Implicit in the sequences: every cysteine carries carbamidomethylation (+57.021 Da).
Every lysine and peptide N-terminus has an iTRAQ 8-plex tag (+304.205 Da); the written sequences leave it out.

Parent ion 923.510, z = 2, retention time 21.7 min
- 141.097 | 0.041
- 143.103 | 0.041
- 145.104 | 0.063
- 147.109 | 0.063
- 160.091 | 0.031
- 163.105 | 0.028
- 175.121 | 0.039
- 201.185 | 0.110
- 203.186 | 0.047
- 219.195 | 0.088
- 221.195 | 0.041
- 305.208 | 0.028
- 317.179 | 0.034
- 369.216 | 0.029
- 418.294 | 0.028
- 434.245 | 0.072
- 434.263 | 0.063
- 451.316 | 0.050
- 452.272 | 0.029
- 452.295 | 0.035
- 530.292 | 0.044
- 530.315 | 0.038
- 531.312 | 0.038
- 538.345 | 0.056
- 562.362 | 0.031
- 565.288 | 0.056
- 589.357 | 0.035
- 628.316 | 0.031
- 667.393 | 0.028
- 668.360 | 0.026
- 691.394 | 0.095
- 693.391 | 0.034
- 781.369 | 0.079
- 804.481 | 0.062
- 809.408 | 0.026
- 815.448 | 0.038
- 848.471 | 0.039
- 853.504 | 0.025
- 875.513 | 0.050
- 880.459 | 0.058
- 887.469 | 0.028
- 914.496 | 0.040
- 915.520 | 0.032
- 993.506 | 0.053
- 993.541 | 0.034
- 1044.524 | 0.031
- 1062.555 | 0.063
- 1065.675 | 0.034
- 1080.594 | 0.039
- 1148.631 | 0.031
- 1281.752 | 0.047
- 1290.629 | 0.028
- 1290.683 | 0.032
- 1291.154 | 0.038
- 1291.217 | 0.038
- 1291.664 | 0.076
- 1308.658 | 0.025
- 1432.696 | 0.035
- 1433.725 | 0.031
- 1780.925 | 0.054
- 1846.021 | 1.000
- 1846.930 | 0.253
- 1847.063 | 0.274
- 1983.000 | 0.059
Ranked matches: {"EMTDVLSVESK": "90%"}
PTMs: only the fixed ones; Calculated monoisotopic mass: 1845.0015 Da; Cleavages seen: 7 of 10; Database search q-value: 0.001; Measured neutral mass: 1845.005 Da; Stretches of unproven order: T3-D4, V5-L6, S7-V8
Interpreted peaks: 781.369 -> b4, 1062.555 -> b7-H2O, 434.263 -> b1, 538.345 -> y2, 565.288 -> b2, 993.506 -> b6, 451.316 -> y1, 914.496 -> p-H2O 2+, 667.393 -> y3, 1290.629 -> b9-H2O, 853.504 -> y5, 1308.658 -> b9

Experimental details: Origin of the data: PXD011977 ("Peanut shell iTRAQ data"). In terms of species, the sample is from Arachis hypogaea. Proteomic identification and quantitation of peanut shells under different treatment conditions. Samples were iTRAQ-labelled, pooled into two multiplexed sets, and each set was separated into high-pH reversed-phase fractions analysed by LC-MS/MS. Sample conditions: run type: fraction series; material: shell; extract: high-pH reversed-phase peptide fraction; itraq channels: mixed treatment conditions. Digested with trypsin. Mass spectrometer: TripleTOF 5600.